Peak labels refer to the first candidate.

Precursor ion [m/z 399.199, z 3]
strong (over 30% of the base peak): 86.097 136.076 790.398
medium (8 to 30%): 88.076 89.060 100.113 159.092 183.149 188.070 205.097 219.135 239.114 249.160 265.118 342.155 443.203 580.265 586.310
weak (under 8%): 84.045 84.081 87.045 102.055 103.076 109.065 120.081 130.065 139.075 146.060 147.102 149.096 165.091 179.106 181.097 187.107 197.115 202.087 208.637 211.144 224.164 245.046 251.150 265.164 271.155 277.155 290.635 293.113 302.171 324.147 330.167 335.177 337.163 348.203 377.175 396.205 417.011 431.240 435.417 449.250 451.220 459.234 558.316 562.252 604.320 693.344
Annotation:
84.05 → imm. E-H2O
86.10 → imm. L/I
102.06 → imm. E
136.08 → imm. Y
159.09 → imm. W
183.15 → int PL-CO
205.10 → y1
211.14 → int PL
239.11 → int HT
249.16 → a2
251.15 → int LH
265.12 → int YE-CO
277.16 → b2
290.64 → y4++
293.11 → int YE
324.15 → y2-H2O
342.16 → y2
348.20 → int PLH
443.20 → y3
449.25 → int PLHT
451.22 → y7-H2O++
562.25 → y4-H2O
580.27 → y4
586.31 → int PLHTH
693.34 → y5
790.40 → y6
Call: IYEPLHTHW
How sure: 0.90
Modifications: none
Calculated mass: 1194.5822 Da
Matched intensity: 68%
Bonds covered: 7 of 8
Source protein: Membrane progestin receptor alpha (PAQR7, Q86WK9)
Protein positions: 303-311
Taxon: Homo sapiens
Precursor neutral mass: 1194.575 Da

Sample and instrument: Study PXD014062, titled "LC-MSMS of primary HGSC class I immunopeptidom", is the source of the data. The sample was taken from Homo sapiens. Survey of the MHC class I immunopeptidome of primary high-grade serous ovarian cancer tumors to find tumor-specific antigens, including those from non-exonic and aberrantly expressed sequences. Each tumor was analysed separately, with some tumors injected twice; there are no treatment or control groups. The sample: material: ovarian tumor tissue; clinical group: high-grade serous ovarian carcinoma; extract: MHC class I immunoprecipitated peptides (W6/32). Undigested sample; no protease applied. Data were collected on Q Exactive HF.